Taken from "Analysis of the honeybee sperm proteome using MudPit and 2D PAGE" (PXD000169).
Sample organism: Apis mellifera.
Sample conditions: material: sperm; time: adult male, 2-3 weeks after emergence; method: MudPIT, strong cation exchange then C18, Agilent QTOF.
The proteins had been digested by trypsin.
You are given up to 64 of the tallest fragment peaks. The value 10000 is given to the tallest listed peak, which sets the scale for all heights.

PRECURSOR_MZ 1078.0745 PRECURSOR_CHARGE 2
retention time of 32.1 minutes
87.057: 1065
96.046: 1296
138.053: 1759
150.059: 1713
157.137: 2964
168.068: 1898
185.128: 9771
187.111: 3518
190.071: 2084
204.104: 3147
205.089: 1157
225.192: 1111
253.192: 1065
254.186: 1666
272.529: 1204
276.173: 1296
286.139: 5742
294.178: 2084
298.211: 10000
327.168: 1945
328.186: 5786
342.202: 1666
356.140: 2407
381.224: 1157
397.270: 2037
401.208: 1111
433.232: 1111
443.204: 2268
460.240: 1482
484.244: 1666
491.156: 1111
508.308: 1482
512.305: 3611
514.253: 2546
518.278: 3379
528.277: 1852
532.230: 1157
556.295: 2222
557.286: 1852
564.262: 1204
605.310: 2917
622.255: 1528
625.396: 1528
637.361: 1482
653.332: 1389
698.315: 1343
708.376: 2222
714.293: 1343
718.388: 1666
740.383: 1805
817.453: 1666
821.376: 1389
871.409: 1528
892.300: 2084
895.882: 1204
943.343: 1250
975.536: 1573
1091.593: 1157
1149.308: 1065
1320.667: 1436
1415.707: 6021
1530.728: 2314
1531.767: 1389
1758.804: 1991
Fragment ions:
518.278  y5
605.310  y6
718.388  y7
817.453  y8
1415.707  y14
708.376  y14²⁺
1530.728  y15
1758.804  y17
185.128  b2
298.211  b3
397.270  b4
512.305  b5
625.396  b6
187.111  y2-NH3
514.253  y10-H2O²⁺
871.409  y17-NH3²⁺
1320.667  b13-H2O
157.137  a2
328.186  int. LVD
87.057  Imm-N
What it could be:
* AILVDLDPSSVNNVLSGAWGK	near certain
Chemical formula: C96H155N25O31; Calculated mass: 2154.1321 Da; Bonds covered: 10 of 20; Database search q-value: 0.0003; Organism: Apis mellifera; Precursor neutral mass: 2154.134 Da; Residues the ladder does not order: A1-I2, P8-N13, G17-K21